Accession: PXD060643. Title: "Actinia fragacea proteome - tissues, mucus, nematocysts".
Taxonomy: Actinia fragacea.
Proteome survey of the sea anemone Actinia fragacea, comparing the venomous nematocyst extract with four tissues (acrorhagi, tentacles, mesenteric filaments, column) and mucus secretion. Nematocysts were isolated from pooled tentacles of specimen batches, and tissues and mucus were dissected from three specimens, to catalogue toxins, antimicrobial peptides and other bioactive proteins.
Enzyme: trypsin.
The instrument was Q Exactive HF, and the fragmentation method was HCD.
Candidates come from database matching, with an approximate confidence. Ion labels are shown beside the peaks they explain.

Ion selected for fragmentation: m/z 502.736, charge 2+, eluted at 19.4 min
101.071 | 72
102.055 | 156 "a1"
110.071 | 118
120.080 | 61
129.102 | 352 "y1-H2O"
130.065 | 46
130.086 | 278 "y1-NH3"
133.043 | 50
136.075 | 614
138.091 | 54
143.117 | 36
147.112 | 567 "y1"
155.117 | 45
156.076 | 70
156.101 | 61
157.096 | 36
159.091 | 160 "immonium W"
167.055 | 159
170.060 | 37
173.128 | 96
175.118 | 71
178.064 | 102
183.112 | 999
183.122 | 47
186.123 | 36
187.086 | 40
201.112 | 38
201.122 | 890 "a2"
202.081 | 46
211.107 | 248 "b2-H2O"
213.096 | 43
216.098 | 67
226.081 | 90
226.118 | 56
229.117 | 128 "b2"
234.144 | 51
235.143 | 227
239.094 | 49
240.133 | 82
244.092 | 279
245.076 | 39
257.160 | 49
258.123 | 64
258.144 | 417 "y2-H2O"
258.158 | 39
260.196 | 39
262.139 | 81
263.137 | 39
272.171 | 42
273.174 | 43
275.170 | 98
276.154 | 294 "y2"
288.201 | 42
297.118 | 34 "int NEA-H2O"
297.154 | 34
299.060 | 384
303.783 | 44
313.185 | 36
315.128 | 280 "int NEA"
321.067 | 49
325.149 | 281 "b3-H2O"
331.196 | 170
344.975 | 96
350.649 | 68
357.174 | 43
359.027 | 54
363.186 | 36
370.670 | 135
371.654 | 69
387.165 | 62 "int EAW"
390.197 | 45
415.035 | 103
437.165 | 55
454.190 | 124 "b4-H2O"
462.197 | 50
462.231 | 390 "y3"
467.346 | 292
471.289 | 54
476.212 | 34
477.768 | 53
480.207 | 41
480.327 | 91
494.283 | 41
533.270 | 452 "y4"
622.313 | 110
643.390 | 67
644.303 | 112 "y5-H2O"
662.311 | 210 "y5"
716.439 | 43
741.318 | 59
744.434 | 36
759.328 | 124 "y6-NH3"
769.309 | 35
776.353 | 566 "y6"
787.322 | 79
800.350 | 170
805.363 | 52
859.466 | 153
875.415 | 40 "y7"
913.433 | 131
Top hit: EVNEAWEK
Conf.: 0.99
Mods: none
From protein: Spectrin alpha chain, non-erythrocytic 1-like (LOC116308157, A0A6P8J9G7)
Location: 235-242
Neutral mass: 1003.457 Da